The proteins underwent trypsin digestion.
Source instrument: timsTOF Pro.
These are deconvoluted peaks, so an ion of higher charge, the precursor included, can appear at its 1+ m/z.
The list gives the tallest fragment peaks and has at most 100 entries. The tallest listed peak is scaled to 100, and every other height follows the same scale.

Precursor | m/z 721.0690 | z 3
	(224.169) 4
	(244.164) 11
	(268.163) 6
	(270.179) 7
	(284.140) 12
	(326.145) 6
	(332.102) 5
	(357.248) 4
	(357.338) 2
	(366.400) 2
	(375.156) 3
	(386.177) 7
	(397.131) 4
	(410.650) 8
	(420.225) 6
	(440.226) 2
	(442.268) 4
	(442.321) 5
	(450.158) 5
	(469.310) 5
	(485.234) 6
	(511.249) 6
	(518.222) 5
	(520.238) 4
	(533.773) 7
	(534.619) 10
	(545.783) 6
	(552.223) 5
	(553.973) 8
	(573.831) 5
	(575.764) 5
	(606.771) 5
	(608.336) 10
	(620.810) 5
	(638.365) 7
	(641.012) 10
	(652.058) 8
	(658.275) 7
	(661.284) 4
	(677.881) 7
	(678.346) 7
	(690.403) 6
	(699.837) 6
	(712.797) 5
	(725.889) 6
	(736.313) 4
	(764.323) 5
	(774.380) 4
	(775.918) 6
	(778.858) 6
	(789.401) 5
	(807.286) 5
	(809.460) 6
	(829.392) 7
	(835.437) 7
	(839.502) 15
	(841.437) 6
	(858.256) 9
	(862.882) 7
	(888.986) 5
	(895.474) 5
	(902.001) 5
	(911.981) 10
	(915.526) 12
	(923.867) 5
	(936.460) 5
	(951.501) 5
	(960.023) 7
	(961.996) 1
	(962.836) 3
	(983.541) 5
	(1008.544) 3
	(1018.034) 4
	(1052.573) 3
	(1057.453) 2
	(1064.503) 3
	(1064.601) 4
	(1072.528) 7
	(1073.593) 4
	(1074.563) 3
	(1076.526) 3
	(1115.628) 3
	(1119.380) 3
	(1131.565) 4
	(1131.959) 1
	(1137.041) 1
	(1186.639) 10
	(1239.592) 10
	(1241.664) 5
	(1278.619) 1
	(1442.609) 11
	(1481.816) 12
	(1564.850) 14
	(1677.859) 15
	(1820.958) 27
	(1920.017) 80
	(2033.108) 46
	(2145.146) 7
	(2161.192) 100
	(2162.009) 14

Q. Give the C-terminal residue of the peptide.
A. Lysine (K)

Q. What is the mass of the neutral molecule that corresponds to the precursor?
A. 2160.185 Da, obtained as 3 × (m/z − 1.00728).

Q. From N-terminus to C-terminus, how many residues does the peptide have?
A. It has 18 residues.

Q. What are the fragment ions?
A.
2161.192  parent
1920.017  y(16)
2033.108  y(17)
1820.958  y(15)
839.502  b(8)
1481.816  b(13)
244.164  y(2)
725.889  y(11)^2
951.501  y(16)-H2O^2
469.310  b(5)
357.248  y(3)
1008.544  y(17)-NH3^2

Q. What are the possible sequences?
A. KIVGAEIQHITYQHWLPK
P(correct): 0.98
Other possibilities: none in contention